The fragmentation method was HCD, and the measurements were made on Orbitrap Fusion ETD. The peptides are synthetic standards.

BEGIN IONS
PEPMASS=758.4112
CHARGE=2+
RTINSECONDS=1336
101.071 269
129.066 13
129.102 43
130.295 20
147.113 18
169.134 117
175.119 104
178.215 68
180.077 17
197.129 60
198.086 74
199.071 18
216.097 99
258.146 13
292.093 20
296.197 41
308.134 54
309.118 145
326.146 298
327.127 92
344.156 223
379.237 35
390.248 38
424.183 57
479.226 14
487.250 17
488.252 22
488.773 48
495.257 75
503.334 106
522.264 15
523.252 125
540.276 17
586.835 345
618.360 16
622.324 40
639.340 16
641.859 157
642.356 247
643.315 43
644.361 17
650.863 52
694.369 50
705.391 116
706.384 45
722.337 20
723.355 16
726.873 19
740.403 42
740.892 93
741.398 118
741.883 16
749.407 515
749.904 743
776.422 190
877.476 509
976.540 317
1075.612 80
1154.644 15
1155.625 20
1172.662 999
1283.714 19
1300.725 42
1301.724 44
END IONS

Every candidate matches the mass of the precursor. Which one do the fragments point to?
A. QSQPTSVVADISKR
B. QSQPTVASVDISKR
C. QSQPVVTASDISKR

The answer is C. Matched fragment ions of the b and y series: 12 for A, 12 for B and 20 for C.

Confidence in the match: very high
Ions assigned: 175.119 y1; 390.248 y3; 503.334 y4; 618.360 y5; 705.391 y6; 776.422 y7; 877.476 y8; 976.540 y9; 488.773 y9^2; 1075.612 y10; 1172.662 y11; 586.835 y11^2; 1300.725 y12; 650.863 y12^2; 694.369 y13^2; 216.097 b2; 344.156 b3; 540.276 b5; 639.340 b6; 740.403 b7; 1154.644 y11-H2O; 1155.625 y11-NH3; 1283.714 y12-NH3; 641.859 y12-H2O^2; 642.356 y12-NH3^2; 198.086 b2-H2O; 199.071 b2-NH3; 326.146 b3-H2O; 327.127 b3-NH3; 424.183 b4-NH3; 522.264 b5-H2O; 523.252 b5-NH3; 622.324 b6-NH3; 723.355 b7-NH3; 101.071 a1; 749.407 precursor-H2O^2; 749.904 precursor-NH3^2; 169.134 internal-PV-CO; 197.129 internal-PV; 296.197 internal-PVV; 706.384 y6+i; 1301.724 y12+i